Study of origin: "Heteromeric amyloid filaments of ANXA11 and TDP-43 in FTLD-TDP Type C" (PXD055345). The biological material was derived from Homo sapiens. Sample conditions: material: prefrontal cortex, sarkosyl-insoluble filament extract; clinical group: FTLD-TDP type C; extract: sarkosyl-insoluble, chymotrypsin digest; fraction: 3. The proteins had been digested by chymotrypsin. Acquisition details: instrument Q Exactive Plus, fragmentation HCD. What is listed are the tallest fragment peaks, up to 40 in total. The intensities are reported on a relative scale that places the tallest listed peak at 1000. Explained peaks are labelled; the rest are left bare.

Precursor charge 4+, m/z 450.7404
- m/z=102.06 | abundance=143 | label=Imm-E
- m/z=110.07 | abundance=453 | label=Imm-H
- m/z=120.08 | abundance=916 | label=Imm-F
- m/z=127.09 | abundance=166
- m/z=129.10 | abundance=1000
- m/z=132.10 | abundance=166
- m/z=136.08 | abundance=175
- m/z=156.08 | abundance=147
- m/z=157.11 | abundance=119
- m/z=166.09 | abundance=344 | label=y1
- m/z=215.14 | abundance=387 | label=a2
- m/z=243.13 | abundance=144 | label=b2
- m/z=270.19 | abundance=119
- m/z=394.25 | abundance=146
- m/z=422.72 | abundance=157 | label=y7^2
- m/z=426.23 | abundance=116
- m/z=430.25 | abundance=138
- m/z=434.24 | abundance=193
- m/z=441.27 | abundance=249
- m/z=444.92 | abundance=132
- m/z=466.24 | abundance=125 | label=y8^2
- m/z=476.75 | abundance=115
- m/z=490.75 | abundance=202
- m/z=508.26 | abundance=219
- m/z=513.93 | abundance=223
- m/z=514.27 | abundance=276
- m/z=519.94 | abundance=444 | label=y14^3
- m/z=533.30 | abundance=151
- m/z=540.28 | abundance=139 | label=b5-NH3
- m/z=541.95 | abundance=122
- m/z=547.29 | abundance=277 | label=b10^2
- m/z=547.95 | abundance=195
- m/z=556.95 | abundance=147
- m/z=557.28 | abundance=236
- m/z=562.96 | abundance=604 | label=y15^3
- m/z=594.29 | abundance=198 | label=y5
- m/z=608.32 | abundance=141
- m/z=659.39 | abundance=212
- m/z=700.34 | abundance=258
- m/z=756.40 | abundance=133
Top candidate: LETRGSPKSHIDKANF
Confidence in the match: very likely
Formula: C78H126N24O25
Backbone bonds with an ion: 7 of 15
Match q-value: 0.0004
Protein: Acylphosphatase-1 (ACYP1, P07311)
Organism: Homo sapiens